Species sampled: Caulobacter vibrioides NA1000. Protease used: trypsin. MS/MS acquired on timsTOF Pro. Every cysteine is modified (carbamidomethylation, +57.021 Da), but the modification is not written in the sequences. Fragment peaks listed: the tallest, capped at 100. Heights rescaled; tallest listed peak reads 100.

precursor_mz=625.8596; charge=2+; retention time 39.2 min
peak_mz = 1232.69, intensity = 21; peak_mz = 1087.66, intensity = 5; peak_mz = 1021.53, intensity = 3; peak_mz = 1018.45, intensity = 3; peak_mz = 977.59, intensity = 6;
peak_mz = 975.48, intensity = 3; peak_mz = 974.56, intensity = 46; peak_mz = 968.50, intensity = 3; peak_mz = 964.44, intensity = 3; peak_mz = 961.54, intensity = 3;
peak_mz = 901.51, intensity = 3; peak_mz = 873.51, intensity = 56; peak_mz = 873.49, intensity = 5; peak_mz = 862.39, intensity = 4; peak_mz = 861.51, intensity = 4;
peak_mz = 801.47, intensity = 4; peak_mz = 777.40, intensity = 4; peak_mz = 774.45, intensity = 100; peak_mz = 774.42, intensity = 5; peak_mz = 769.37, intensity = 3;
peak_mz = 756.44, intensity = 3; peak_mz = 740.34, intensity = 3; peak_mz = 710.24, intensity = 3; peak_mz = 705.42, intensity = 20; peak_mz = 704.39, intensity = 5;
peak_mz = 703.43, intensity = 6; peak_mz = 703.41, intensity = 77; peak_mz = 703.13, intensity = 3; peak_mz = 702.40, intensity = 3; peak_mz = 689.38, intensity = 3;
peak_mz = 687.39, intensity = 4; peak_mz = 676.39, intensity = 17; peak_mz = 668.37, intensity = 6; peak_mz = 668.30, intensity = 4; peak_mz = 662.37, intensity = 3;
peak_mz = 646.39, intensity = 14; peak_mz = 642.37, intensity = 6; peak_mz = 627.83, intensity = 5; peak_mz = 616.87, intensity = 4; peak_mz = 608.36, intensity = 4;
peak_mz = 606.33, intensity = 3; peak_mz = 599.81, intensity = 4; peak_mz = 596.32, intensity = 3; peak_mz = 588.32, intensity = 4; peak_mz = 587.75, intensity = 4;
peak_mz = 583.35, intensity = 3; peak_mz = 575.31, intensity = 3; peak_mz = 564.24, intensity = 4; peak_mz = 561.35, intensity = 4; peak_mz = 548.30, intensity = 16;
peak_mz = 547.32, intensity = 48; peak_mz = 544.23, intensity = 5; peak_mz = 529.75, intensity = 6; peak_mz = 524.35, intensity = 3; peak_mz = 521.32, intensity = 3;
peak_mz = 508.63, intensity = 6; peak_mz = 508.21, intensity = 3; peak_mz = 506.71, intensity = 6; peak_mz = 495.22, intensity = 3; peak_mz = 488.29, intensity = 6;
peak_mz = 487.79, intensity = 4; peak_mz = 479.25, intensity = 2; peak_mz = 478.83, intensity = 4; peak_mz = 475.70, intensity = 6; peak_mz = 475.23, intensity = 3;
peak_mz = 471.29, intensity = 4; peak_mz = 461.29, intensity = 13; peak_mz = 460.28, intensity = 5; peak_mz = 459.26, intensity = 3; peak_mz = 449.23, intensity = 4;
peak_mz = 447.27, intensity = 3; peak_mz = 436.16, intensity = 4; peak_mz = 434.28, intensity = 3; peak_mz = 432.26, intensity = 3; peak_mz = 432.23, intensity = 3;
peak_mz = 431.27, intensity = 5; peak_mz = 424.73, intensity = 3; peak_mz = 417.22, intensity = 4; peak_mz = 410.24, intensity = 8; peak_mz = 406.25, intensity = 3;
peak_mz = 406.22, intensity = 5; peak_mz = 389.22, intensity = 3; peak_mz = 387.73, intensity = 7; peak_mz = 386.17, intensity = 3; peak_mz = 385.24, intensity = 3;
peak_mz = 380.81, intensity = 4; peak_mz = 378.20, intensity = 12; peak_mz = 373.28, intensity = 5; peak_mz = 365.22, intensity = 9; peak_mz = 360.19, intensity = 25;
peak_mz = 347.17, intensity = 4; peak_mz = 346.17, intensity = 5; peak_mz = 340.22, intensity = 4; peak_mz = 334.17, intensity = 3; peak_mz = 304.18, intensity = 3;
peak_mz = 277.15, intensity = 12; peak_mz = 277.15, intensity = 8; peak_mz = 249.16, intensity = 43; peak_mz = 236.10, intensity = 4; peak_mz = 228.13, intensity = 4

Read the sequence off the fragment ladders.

Precursor record: m/z 625.8596 | charge 2+ | neutral mass 1249.705 Da.

For the y series, read from the C-terminus and start from water plus a proton (19.018):
y? 460.28: +441.26 = unidentified residues
y? 547.32: +87.04 = S
y? 646.39: +99.07 = V
y? 703.41: +57.02 = G
y? 774.45: +71.04 = A
y? 873.51: +99.06 = V
y? 974.56: +101.05 = T
y? 1087.66: +113.10 = L/I
What remains between the final y ion and the whole peptide (MH+)? 163.05 = Y

Start at 1.007 (a proton) and follow the b series from the N-terminus:
b2 277.15: +276.14 = perhaps L/I + Y (order unknown)
b3 378.20: +101.05 = T
b5 548.30: +170.10 = perhaps A + V, or G + L/I (order unknown)
b? 704.39: +156.09 = perhaps R, or G + V (order unknown)

So far the sequence reads YLTVAGVS<gap 441.26>, with masses in place of the unread parts. L is written for L/I.

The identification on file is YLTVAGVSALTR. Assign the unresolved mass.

ALTR accounts for the 441.26 gap (calc. 441.270).
The whole peptide comes to 1249.703 Da, against 1249.705 measured.

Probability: 99%
Peak assignments: {"a2": 249.16, "b2": 277.15, "b3-H2O": 360.19, "b3": 378.20, "int. LTVA": 385.24, "y8^2": 387.73, "b4-H2O": 459.26, "y4": 460.28, "y10^2": 487.79, "y5": 547.32, "b5": 548.30, "y6": 646.39, "y7": 703.41, "b7": 704.39, "y8-H2O": 756.44, "y8": 774.45, "y9": 873.51, "y10": 974.56, "y11": 1087.66}